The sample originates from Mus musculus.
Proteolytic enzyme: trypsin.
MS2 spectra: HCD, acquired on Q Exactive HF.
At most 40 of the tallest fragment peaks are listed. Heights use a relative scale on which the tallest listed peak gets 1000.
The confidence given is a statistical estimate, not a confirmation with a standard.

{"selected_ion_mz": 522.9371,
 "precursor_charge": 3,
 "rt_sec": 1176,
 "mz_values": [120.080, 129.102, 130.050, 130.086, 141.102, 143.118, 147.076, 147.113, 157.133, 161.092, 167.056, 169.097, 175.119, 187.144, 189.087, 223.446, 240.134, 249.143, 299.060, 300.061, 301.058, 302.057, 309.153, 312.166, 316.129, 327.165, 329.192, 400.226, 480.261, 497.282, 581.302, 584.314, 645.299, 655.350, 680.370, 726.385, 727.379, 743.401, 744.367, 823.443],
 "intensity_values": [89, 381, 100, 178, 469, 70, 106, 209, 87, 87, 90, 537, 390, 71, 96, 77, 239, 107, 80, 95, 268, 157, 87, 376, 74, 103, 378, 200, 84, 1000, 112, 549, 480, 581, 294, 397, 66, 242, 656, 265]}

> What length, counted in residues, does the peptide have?
Length: 16 residues.

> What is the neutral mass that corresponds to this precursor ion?
1565.789 Da [(m/z − 1.00728) × 3].

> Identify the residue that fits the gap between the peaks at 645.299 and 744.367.
The spacing of 99.068 matches valine (V), whose residue mass is 99.068.

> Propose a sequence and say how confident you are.
KPM(ox)SANVPAASPAPGR, 99%

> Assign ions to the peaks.
- 141.102: PA-CO internal
- 169.097: PA internal
- 175.119: y1
- 240.134: PAA internal
- 249.143: y5 2+
- 312.166: y3-NH3
- 327.165: PAAS internal
- 329.192: y3
- 400.226: y4
- 480.261: y5-NH3
- 497.282: y5
- 581.302: b6-CH4SO
- 584.314: y6
- 645.299: b6
- 655.350: y7
- 680.370: b7-CH4SO
- 726.385: y8
- 744.367: b7
- 823.443: y9